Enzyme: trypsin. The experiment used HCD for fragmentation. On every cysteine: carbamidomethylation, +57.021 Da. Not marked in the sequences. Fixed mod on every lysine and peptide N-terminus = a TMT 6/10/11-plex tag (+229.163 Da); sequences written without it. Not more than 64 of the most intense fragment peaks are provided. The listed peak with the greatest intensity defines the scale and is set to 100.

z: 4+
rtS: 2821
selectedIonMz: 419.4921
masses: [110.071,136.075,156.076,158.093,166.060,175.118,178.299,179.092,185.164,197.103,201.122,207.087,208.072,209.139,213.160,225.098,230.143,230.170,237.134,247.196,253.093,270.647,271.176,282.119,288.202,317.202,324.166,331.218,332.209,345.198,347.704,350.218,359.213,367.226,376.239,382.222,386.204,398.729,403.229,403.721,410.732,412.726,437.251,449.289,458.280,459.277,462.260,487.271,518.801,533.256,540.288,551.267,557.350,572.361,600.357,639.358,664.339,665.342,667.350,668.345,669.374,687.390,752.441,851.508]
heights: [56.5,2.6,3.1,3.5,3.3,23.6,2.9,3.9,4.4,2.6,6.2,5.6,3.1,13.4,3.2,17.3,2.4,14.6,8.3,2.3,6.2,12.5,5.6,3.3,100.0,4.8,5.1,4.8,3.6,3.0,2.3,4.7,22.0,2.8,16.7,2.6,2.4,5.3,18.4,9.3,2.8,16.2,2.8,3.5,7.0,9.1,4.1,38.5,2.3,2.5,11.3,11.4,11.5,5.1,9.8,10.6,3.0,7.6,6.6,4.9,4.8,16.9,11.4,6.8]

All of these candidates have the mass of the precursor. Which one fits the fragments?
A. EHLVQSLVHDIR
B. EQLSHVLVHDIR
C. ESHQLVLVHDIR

B, namely EQLSHVLVHDIR. Looking at matched b and y ions, we get 10 for A, 15 for B and 12 for C.

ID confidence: very high
Fragment assignments: 288.202 (y2) | 110.071 (Imm-H) | 487.271 (b2) | 175.118 (y1) | 359.213 (b1) | 403.229 (y3) | 225.098 (internal SH) | 687.390 (b4) | 412.726 (b5++) | 230.170 (cleaved tag) | 209.139 (internal HV-CO) | 270.647 (y4++) | 752.441 (y6) | 540.288 (y4) | 639.358 (y5) | 600.357 (b3) | 403.721 (b5-H2O++) | 459.277 (a2) | 237.134 (internal HV) | 851.508 (y7) | 201.122 (internal LS) | 253.093 (internal HD) | 207.087 (internal SH-H2O) | 271.176 (y2-NH3) | 324.166 (internal SHV) | 572.361 (a3) | 669.374 (b4-H2O) | 331.218 (a1) | 350.218 (internal HVL) | 185.164 (internal VL-CO) | 462.260 (b6++) | 449.289 (internal HVLV) | 158.093 (y1-NH3) | 213.160 (internal VL) | 437.251 (internal LSHV) | 197.103 (internal SH-CO) | 386.204 (y3-NH3) | 518.801 (b7++)